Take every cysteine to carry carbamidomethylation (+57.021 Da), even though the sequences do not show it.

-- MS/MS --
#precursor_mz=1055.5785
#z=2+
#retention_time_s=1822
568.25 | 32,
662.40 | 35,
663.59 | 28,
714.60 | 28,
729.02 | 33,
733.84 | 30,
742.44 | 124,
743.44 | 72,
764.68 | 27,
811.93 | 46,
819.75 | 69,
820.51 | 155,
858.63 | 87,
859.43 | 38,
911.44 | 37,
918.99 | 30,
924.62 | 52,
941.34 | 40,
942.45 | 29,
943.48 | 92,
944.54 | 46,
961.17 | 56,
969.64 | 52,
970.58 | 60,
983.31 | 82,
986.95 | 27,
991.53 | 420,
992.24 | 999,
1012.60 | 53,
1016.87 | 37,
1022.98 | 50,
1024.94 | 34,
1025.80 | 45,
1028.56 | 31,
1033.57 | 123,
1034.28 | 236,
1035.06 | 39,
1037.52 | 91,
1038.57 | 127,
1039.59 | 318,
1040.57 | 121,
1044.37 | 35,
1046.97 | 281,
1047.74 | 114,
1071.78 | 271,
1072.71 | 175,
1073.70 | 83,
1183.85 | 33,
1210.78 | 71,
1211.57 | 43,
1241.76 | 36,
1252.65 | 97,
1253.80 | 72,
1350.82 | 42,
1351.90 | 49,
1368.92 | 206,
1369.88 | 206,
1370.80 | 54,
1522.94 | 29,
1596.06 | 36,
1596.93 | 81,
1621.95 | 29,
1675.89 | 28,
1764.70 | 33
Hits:
- TAVAEGGRPAEGRPVLMGITK (90%)
PTMs: none
Theoretical neutral mass: 2109.1365 Da
Mass error: +2.8 ppm
Intensity explained: 36%
Bond coverage: 5 of 20
Source protein: DNA-directed RNA polymerase subunit beta' (rpoC, A0A9X5LVD1)
Species: Cutibacterium granulosum
Order not fixed by the main ion series: T1-A2, V3-R8, P9-E11, G12-R13, P14-V15, L16-K21
Marked peaks: 568.25 b7-H2O, 662.40 y6, 714.60 a8, 742.44 b8, 858.63 y8, 859.43 y8 M+1, 969.64 y19++, 1039.59 b11, 1040.57 b11 M+1, 1046.97 precursor-H2O++, 1071.78 y10, 1072.71 y10 M+1, 1183.85 y11-NH3, 1252.65 b13, 1350.82 y13-H2O, 1351.90 y13-NH3, 1368.92 y13, 1369.88 y13 M+1, 1621.95 y16-NH3, 1675.89 b17-NH3

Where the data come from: The biological source of the sample is Cutibacterium granulosum DSM 20700. Protein cleavage by trypsin. Acquired on Orbitrap Fusion Lumos with CID. Fragments were measured at unit resolution, so match them within 0.5 m/z.